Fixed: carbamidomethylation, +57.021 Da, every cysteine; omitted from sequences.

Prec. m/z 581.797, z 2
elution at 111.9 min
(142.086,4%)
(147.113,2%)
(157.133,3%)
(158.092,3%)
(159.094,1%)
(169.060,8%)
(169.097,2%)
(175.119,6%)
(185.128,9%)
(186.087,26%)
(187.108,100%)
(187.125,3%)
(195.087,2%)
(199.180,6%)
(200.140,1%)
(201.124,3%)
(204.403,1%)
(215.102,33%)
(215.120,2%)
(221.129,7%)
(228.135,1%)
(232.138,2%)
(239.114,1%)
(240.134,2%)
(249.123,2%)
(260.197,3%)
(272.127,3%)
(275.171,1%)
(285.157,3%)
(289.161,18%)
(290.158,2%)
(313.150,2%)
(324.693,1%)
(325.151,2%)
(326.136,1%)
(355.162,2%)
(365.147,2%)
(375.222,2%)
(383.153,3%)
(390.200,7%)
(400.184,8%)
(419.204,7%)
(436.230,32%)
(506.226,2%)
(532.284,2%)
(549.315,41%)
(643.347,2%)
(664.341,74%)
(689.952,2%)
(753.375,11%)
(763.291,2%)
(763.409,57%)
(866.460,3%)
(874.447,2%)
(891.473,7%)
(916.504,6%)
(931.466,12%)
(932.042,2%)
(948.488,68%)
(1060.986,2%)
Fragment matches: 175.12 [y1 +R] | 232.14 [y2 +G] | 289.16 [y3 +G] | 436.23 [y4 +F] | 549.32 [y5 +I] | 664.34 [y6 +D] | 763.41 [y7 +V] | 891.47 [y8 +Q] | 948.49 [y9 +G] | 215.10 [b2 +DV] | 272.13 [b3 +G] | 400.18 [b4 +Q] | 931.47 [b9] | 158.09 [y1-NH3] | 419.20 [y4-NH3] | 532.28 [y5-NH3] | 383.15 [b4-NH3] | 187.11 [a2] | 186.09 [internal-GQ] | 200.14 [internal-QV-CO] | 228.14 [internal-QV] | 285.16 [internal-VGQ]
Best match: DVGQVDIFGGR
Certainty: 0.99
Other candidates: none found
Chemical formula: C50H79N15O17; Share of listed intensity explained: 81%; Cleavages seen: 9 of 10
Further peaks fit a co-eluting peptide: IALISYIDGAK, charge 2, m/z 582.34; its peaks: 147.11 [y1] | 185.13 [b2] | 275.17 [y3] | 390.20 [y4] | 753.38 [y7] | 866.46 [y8]

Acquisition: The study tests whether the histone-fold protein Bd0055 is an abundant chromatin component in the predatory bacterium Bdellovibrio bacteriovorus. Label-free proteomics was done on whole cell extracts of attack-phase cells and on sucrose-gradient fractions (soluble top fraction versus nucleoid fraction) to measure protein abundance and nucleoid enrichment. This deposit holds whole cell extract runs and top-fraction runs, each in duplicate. Experimental condition: organism: Bdellovibrio bacteriovorus; material: cells; extract: whole cell extract; method: Q Exactive, HCD, 120 min gradient. Protease: trypsin. Fragmentation was carried out by HCD.